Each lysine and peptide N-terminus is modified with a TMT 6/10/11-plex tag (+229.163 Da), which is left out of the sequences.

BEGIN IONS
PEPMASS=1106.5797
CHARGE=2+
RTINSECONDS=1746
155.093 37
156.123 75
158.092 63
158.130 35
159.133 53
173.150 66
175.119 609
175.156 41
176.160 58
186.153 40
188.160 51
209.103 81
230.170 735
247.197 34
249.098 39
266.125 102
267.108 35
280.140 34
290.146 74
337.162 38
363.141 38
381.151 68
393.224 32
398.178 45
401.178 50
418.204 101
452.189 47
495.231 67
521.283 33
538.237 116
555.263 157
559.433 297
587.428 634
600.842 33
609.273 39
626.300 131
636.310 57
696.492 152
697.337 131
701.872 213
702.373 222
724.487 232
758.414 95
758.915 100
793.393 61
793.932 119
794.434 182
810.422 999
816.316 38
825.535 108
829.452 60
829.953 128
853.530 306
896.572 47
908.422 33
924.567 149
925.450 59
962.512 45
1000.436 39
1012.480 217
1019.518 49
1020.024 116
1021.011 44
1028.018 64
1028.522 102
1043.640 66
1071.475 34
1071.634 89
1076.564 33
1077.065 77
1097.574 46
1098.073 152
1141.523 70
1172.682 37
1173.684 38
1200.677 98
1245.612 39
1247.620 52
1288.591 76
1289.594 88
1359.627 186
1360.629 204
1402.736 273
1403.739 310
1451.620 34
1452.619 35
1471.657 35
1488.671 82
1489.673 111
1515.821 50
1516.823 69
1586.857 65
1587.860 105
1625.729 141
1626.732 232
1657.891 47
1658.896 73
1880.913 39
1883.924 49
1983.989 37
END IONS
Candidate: KHEAFESDLAAHQDR, probability 99%
Calculated monoisotopic mass: 2211.1438 Da
Bond coverage: 14 of 14
Neutral mass: 2211.145 Da
Identified fragments: 158.092: y1-NH3, 175.119: y1, 209.103: internal-AH, 230.170: intact tag, 249.098: internal-HE-H2O, 266.125: internal-HQ, 267.108: internal-HE, 280.140: internal-AAH, 290.146: y2, 337.162: internal-AHQ, 381.151: internal-HQD, 393.224: internal-LAAH, 401.178: y3-NH3, 418.204: y3, 452.189: internal-AHQD, 538.237: y4-NH3, 555.263: y4, 559.433: a1, 587.428: b1, 609.273: y5-NH3, 626.300: y5, 696.492: a2, 697.337: y6, 701.872: b8 2+, 702.373: b8 2+ isotope, 724.487: b2, 758.414: b9 2+, 758.915: b9 2+ isotope, 793.393: y7-NH3, 793.932: b10 2+, 794.434: b10 2+ isotope, 810.422: y7, 825.535: a3, 829.452: b11 2+, 853.530: b3, 896.572: a4, 908.422: y8-NH3, 924.567: b4, 925.450: y8, 1012.480: y9, 1019.518: b14 2+, 1020.024: b14 2+ isotope, 1043.640: a5, 1071.634: b5, 1097.574: prec-H2O 2+, 1098.073: prec-NH3 2+, 1141.523: y10, 1172.682: a6, 1173.684: a6 isotope, 1200.677: b6, 1288.591: y11, 1289.594: y11 isotope, 1359.627: y12, 1360.629: y12 isotope, 1402.736: b8, 1403.739: b8 isotope, 1471.657: y13-NH3, 1488.671: y13, 1489.673: y13 isotope, 1515.821: b9, 1516.823: b9 isotope, 1586.857: b10, 1587.860: b10 isotope, 1625.729: y14, 1626.732: y14 isotope, 1657.891: b11, 1658.896: b11 isotope

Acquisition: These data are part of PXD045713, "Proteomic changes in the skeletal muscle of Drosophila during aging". Taxonomy: Drosophila melanogaster. Conditions of this sample: run type: fraction series; strain: w1118; material: thorax (skeletal muscle), male; mixed conditions: age 1 week and 8 weeks; fraction: 11. Protease for the digest: trypsin. Instrument: Orbitrap Fusion (fragmentation by HCD).